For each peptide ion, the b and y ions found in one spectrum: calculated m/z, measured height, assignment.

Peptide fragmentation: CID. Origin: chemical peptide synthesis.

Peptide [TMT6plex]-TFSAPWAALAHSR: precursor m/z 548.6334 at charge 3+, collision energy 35
productMz:175.119 int:73 annotation:y1 / productMz:262.151 int:91 annotation:y2 / productMz:292.169 int:36 annotation:y5^2 / productMz:327.688 int:36 annotation:y6^2 / productMz:363.206 int:146 annotation:y7^2 / productMz:399.210 int:382 annotation:y3 / productMz:470.247 int:709 annotation:y4 / productMz:478.286 int:164 annotation:b2 /
productMz:504.772 int:600 annotation:y9^2 / productMz:540.291 int:818 annotation:y10^2 / productMz:565.318 int:109 annotation:b3 / productMz:583.331 int:437 annotation:y5 / productMz:636.355 int:1000 annotation:b4 / productMz:654.368 int:582 annotation:y6 / productMz:657.341 int:18 annotation:y12^2 / productMz:691.875 int:309 annotation:b11^2 /
productMz:725.405 int:418 annotation:y7 / productMz:733.408 int:91 annotation:b5 / productMz:735.391 int:146 annotation:b12^2 / productMz:911.485 int:55 annotation:y8 / productMz:919.488 int:91 annotation:b6 / productMz:990.525 int:36 annotation:b7 / productMz:1061.562 int:91 annotation:b8 / productMz:1245.683 int:36 annotation:b10

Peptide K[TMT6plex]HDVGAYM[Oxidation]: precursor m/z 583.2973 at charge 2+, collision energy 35
productMz:166.053 int:10 annotation:y1 / productMz:329.117 int:210 annotation:y2 / productMz:383.724 int:60 annotation:b5^2 / productMz:400.154 int:50 annotation:y3 / productMz:419.243 int:360 annotation:b6^2 / productMz:457.175 int:90 annotation:y4 / productMz:495.324 int:160 annotation:b2 / productMz:500.774 int:1000 annotation:b7^2 /
productMz:556.244 int:110 annotation:y5 / productMz:610.351 int:140 annotation:b3 / productMz:671.271 int:60 annotation:y6 / productMz:709.419 int:230 annotation:b4 / productMz:766.441 int:60 annotation:b5 / productMz:808.329 int:20 annotation:y7 / productMz:837.478 int:290 annotation:b6 / productMz:1000.541 int:10 annotation:b7

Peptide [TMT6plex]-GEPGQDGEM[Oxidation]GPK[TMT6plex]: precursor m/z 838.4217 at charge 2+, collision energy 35
productMz:416.234 int:50 annotation:b2 / productMz:473.328 int:10 annotation:y2 / productMz:530.350 int:20 annotation:y3 / productMz:630.808 int:10 annotation:y10^2 / productMz:677.385 int:10 annotation:y4 / productMz:698.367 int:10 annotation:b5 / productMz:806.428 int:1000 annotation:y5 / productMz:813.394 int:110 annotation:b6 /
productMz:863.449 int:60 annotation:y6 / productMz:999.458 int:20 annotation:b8 / productMz:1260.609 int:40 annotation:y10

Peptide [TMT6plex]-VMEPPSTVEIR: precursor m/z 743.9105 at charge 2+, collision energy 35
productMz:288.203 int:200 annotation:y2 / productMz:329.239 int:170 annotation:b1 / productMz:417.246 int:10 annotation:y3 / productMz:460.279 int:200 annotation:b2 / productMz:516.314 int:20 annotation:y4 / productMz:579.795 int:10 annotation:y10^2 / productMz:589.322 int:840 annotation:b3 / productMz:617.362 int:20 annotation:y5 /
productMz:686.374 int:70 annotation:b4 / productMz:704.394 int:60 annotation:y6 / productMz:783.427 int:10 annotation:b5 / productMz:801.446 int:50 annotation:y7 / productMz:870.459 int:20 annotation:b6 / productMz:898.499 int:1000 annotation:y8 / productMz:971.507 int:40 annotation:b7 / productMz:1027.542 int:140 annotation:y9 /
productMz:1070.575 int:60 annotation:b8 / productMz:1158.582 int:310 annotation:y10 / productMz:1199.618 int:260 annotation:b9 / productMz:1312.702 int:60 annotation:b10

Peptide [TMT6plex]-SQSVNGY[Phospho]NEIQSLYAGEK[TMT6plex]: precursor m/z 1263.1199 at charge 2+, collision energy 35
productMz:376.276 int:860 annotation:y1 / productMz:445.261 int:220 annotation:b2 / productMz:505.318 int:150 annotation:y2 / productMz:532.293 int:220 annotation:b3 / productMz:562.340 int:560 annotation:y3 / productMz:619.353 int:80 annotation:y9^2 / productMz:631.361 int:370 annotation:b4 / productMz:633.377 int:480 annotation:y4 /
productMz:683.874 int:70 annotation:y10^2 / productMz:745.404 int:300 annotation:b5 / productMz:796.440 int:910 annotation:y5 / productMz:802.426 int:150 annotation:b6 / productMz:862.411 int:90 annotation:y12^2 / productMz:909.524 int:360 annotation:y6 / productMz:947.943 int:40 annotation:y14^2 / productMz:996.556 int:820 annotation:y7 /
productMz:997.477 int:300 annotation:y15^2 / productMz:1040.993 int:30 annotation:y16^2 / productMz:1045.455 int:290 annotation:b7 / productMz:1105.022 int:210 annotation:y17^2 / productMz:1124.615 int:1000 annotation:y8 / productMz:1159.498 int:340 annotation:b8 / productMz:1237.699 int:700 annotation:y9 / productMz:1288.541 int:200 annotation:b9 /
productMz:1366.742 int:400 annotation:y10 / productMz:1401.625 int:530 annotation:b10 / productMz:1480.785 int:180 annotation:y11 / productMz:1529.683 int:410 annotation:b11 / productMz:1616.715 int:80 annotation:b12 / productMz:1723.814 int:40 annotation:y12 / productMz:1729.800 int:70 annotation:b13 / productMz:1780.836 int:340 annotation:y13 /
productMz:1892.863 int:270 annotation:b14 / productMz:1894.879 int:280 annotation:y14 / productMz:1963.900 int:180 annotation:b15 / productMz:1993.947 int:60 annotation:y15

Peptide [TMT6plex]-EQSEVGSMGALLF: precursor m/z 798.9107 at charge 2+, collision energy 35
productMz:487.271 int:167 annotation:b2 / productMz:651.353 int:500 annotation:y6 / productMz:703.346 int:1000 annotation:b4 / productMz:802.414 int:500 annotation:b5 / productMz:859.436 int:333 annotation:b6 / productMz:1077.508 int:667 annotation:b8 / productMz:1205.567 int:333 annotation:b10 / productMz:1318.651 int:333 annotation:b11

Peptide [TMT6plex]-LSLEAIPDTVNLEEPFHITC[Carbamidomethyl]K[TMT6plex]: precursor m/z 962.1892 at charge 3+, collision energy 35
productMz:343.254 int:571 annotation:b1 / productMz:376.276 int:198 annotation:y1 / productMz:430.286 int:44 annotation:b2 / productMz:444.252 int:44 annotation:y5^2 / productMz:536.306 int:99 annotation:y2 / productMz:543.370 int:77 annotation:b3 / productMz:566.313 int:253 annotation:y7^2 / productMz:630.834 int:99 annotation:y8^2 /
productMz:637.354 int:297 annotation:y3 / productMz:672.413 int:165 annotation:b4 / productMz:695.355 int:33 annotation:y9^2 / productMz:743.450 int:297 annotation:b5 / productMz:750.438 int:242 annotation:y4 / productMz:751.897 int:66 annotation:y10^2 / productMz:808.919 int:66 annotation:y11^2 / productMz:856.534 int:736 annotation:b6 /
productMz:858.453 int:330 annotation:y12^2 / productMz:887.497 int:1000 annotation:y5 / productMz:908.977 int:439 annotation:y13^2 / productMz:953.587 int:55 annotation:b7 / productMz:966.490 int:22 annotation:y14^2 / productMz:1015.017 int:308 annotation:y15^2 / productMz:1034.565 int:88 annotation:y6 / productMz:1068.614 int:242 annotation:b8 /
productMz:1071.559 int:99 annotation:y16^2 / productMz:1107.077 int:66 annotation:y17^2 / productMz:1124.607 int:110 annotation:b18^2 / productMz:1131.618 int:417 annotation:y7 / productMz:1169.661 int:77 annotation:b9 / productMz:1171.599 int:77 annotation:y18^2 / productMz:1228.141 int:22 annotation:y19^2 / productMz:1255.146 int:88 annotation:b20^2 /
productMz:1260.661 int:99 annotation:y8 / productMz:1268.730 int:44 annotation:b10 / productMz:1271.657 int:121 annotation:y20^2 / productMz:1382.773 int:33 annotation:b11 / productMz:1389.703 int:88 annotation:y9 / productMz:1495.857 int:22 annotation:b12 / productMz:1502.787 int:22 annotation:y10 / productMz:1616.830 int:11 annotation:y11 /
productMz:1624.900 int:77 annotation:b13 / productMz:1715.899 int:11 annotation:y12 / productMz:1753.942 int:88 annotation:b14 / productMz:1998.063 int:22 annotation:b16